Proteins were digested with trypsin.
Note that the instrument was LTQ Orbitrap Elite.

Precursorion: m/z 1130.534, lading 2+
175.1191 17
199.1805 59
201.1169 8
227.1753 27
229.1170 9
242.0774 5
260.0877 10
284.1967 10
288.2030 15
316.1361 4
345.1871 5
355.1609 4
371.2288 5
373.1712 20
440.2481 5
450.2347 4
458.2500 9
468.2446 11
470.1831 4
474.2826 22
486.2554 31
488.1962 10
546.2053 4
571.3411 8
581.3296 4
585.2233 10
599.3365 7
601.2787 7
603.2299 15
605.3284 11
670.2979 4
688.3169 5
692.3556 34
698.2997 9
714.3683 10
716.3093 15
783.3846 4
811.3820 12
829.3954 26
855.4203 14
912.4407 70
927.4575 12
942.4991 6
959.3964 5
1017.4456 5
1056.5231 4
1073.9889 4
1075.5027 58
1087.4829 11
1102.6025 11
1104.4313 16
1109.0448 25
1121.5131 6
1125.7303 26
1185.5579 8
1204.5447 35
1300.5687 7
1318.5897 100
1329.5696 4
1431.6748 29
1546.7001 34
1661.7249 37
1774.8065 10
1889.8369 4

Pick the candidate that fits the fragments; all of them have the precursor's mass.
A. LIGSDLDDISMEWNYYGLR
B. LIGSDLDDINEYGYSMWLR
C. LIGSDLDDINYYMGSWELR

Choose B, LIGSDLDDINEYGYSMWLR.

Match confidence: secure
Peak identities: 1318.5897 y10, 912.4407 y7, 199.1805 a2, 1075.5027 y8, 1661.7249 y13, 1204.5447 y9, 692.3556 y5, 1546.7001 y12, 486.2554 b5, 1431.6748 y11, 227.1753 b2, 829.3954 b8, 474.2826 y3, 373.1712 internal IGSD, 175.1191 y1, 288.2030 y2, 855.4203 y6, 811.3820 b8-H2O, 605.3284 y4, 468.2446 b5-H2O, 284.1967 b3, 714.3683 b7, 260.0877 internal GSD, 1774.8065 y14, 229.1170 internal DL, 571.3411 a6, 1185.5579 b11, 599.3365 b6, 1300.5687 y10-H2O, 371.2288 b4, 1017.4456 y17++, 242.0774 internal GSD-H2O, 1889.8369 y15, 581.3296 b6-H2O, 1056.5231 b10, 1073.9889 y18++